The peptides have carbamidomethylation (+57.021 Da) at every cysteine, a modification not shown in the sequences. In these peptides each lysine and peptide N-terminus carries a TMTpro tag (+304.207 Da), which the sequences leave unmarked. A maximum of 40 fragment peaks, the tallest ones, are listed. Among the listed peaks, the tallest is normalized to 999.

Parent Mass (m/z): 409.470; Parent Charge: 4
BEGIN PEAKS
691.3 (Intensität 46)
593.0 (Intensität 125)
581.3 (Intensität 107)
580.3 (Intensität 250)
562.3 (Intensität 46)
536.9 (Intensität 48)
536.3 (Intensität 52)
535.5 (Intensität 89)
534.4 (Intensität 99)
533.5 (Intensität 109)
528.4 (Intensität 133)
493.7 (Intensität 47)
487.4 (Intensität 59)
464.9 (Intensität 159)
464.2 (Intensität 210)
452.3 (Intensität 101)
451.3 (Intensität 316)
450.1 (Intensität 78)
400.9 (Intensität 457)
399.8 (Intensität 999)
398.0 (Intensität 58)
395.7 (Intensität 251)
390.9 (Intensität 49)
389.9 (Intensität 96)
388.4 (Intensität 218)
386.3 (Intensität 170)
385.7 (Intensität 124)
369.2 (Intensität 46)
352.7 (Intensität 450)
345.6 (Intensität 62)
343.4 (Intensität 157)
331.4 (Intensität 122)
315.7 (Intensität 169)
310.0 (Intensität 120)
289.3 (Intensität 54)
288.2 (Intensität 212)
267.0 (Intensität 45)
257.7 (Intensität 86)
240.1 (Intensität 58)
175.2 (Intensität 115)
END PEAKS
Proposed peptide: RAEHEQEYIR
Probability correct: 99%
Bonds covered: 7 of 9 | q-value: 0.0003 | Protein: non-specific serine/threonine protein kinase (Tnik, A0A0G2K490) | Location: 439-448 | Protein's organism: Rattus norvegicus | Measured neutral mass: 1633.851 Da | Order not fixed by the main ion series: R1-E3
Annotation: 175.2 [y1]; 288.2 [y2]; 310.0 [b5 3+]; 331.4 [b3 2+]; 352.7 [b6 3+]; 395.7 [b7 3+]; 399.8 [b4 2+]; 451.3 [y3]; 452.3 [y3 13C]; 464.2 [b5 2+]; 528.4 [b6 2+]; 562.3 [y4-H2O]; 580.3 [y4]; 581.3 [y4 13C]; 593.0 [b7 2+]; 691.3 [y5-NH3]

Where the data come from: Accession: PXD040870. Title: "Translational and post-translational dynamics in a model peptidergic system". Sampled organism(s): Rattus norvegicus. The protein sample was treated with trypsin for digestion. Precursors were fragmented using CID; instrument: Orbitrap Fusion Lumos. Fragment masses are of low resolution, good to about 0.5 m/z.